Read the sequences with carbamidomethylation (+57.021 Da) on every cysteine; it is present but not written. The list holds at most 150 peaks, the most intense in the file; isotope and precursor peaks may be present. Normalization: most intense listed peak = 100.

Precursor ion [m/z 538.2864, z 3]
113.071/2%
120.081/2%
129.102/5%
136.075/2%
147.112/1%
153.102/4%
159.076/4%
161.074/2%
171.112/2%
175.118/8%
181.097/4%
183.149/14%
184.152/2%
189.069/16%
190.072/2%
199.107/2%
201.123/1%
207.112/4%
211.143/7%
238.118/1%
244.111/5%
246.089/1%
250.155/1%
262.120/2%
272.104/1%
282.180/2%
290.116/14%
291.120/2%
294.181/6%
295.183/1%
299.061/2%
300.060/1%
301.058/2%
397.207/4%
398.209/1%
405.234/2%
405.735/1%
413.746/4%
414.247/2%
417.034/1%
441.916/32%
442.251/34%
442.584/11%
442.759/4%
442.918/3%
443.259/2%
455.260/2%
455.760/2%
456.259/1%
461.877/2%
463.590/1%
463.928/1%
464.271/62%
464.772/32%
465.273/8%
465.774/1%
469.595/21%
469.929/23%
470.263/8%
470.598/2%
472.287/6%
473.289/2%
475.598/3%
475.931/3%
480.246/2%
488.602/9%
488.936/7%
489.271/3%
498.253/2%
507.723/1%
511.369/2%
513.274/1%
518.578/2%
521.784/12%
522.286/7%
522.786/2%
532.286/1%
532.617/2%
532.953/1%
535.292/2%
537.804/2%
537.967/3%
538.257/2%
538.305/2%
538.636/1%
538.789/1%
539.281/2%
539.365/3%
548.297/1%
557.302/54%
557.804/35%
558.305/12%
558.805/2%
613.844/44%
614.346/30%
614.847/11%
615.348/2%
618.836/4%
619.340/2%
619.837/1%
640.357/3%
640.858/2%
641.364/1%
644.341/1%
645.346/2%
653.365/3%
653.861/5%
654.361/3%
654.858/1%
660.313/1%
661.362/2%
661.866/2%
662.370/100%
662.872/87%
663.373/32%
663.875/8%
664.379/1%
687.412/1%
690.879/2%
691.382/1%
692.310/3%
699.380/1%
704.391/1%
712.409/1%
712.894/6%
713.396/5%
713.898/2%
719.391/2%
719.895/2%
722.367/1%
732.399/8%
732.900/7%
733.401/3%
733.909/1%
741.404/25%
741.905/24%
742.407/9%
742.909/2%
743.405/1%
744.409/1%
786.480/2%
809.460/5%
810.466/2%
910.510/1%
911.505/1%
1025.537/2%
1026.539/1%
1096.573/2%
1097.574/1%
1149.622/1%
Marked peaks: 662.370 y12²⁺; 662.872 y12²⁺ M+1; 464.271 y8²⁺; 557.302 y10²⁺; 613.844 y11²⁺; 557.804 y10²⁺ M+1; 442.251 y12³⁺ M+1; 441.916 y12³⁺; 464.772 y8²⁺ M+1; 663.373 y12²⁺ M+2; 614.346 y11²⁺ M+1; 741.404 y14²⁺; 741.905 y14²⁺ M+1; 189.069 b2; 290.116 b3; 183.149 int PL-CO; 521.784 y9²⁺; 558.305 y10²⁺ M+2; 614.847 y11²⁺ M+2; 442.584 y12³⁺ M+2; 742.407 y14²⁺ M+2; 663.875 y12²⁺ M+3; 732.399 y14-H2O²⁺; 465.273 y8²⁺ M+2; 175.118 y1; 732.900 y14-H2O²⁺ M+1; 211.143 int PL; 522.286 y9²⁺ M+1; 472.287 y4; 712.894 y13²⁺; 653.861 y12-NH3²⁺; 713.396 y13²⁺ M+1; 809.460 y7-NH3; 397.207 int PLAD; 181.097 int TP-H2O; 159.076 int GT; 413.746 y7²⁺; 733.401 y14-H2O²⁺ M+2; 654.361 y12-NH3²⁺ M+1; 442.918 y12³⁺ M+3; 653.365 y12-H2O²⁺; 475.931 y13³⁺ M+1; 475.598 y13³⁺; 455.260 y4-NH3; 161.074 a2; 282.180 int PLA; 1096.573 y10-NH3; 558.805 y10²⁺ M+3; 713.898 y13²⁺ M+2; 414.247 y7²⁺ M+1; 615.348 y11²⁺ M+3; 171.112 int TP-CO; 291.120 b3 M+1; 742.909 y14²⁺ M+3; 405.234 y7-NH3²⁺; 810.466 y7-NH3 M+1; 522.786 y9²⁺ M+2; 532.617 parent-H2O³⁺ M+1; 262.120 a3; 1025.537 y9-NH3; 184.152 int PL-CO M+1; 190.072 b2 M+1; 473.289 y4 M+1; 199.107 int TP; 498.253 int PLADT; 532.286 parent-H2O³⁺; 548.297 y10-H2O²⁺; 465.774 y8²⁺ M+3; 272.104 b3-H2O; 733.909 y14-H2O²⁺ M+3; 1026.539 y9-NH3 M+1; 654.858 y12-NH3²⁺ M+2; 201.123 int VT; 513.274 y9-NH3²⁺; 712.409 y6-NH3; 1097.574 y10-NH3 M+1; 910.510 y8-NH3; 532.953 parent-H2O³⁺ M+2; 456.259 y4-NH3 M+1; 398.209 int PLAD M+1; 405.735 y7-NH3²⁺ M+1
ID: MGTPLADTPTRPVTR
Confidence in the match: 99%
Mods: none
Calculated mass: 1611.8403 Da
Mass error: -1.8 ppm
Explained intensity: 82%
Backbone bonds with an ion: 10 of 14
Precursor neutral mass: 1611.837 Da
Order not shown by the fragments: P9-R11, P12-T14

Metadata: Organism: Homo sapiens. Fragment ions were generated by HCD.